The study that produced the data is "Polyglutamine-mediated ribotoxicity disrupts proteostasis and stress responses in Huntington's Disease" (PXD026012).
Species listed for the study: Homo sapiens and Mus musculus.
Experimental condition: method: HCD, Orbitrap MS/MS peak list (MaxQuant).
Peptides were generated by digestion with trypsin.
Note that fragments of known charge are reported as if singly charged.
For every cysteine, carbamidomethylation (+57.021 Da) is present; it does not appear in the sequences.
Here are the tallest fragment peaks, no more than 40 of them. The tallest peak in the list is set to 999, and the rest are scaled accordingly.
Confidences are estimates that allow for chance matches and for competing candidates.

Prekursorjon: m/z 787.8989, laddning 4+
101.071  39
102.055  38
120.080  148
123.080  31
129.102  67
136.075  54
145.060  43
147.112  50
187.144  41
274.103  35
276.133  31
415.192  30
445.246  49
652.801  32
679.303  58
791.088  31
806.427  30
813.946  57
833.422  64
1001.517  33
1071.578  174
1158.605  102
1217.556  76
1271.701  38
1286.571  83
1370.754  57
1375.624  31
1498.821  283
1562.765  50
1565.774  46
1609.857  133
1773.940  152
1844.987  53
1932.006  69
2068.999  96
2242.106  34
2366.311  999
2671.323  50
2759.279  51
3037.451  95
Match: SGEGM[+15.9949]GIRLDNASAFQGAVISPHYDSLLVK, probability 0.90
Modifications: oxidation on M5
Formula: C137H218N38O45S
Precursor error: +0.2 ppm
Explained intensity: 52%
Measured neutral mass: 3147.566 Da
Order taken from the database: S1-G2, G4-A12, G17-A18, P22-V29
Peak annotations:
mz,ion
101.071,imm Q
102.055,imm E
120.080,imm F
129.102,y1-H2O
136.075,imm Y
145.060,b2
147.112,y1
274.103,b3
276.133,internal-FQ
652.801,b13^2
679.303,b14-H2O^2
813.946,y15^2
1071.578,y9
1158.605,y10
1217.556,b12
1271.701,y11
1286.571,b13-H2O
1370.754,y12
1375.624,b14
1498.821,y14
1609.857,y15-NH3
1773.940,y16
1844.987,y17
1932.006,y18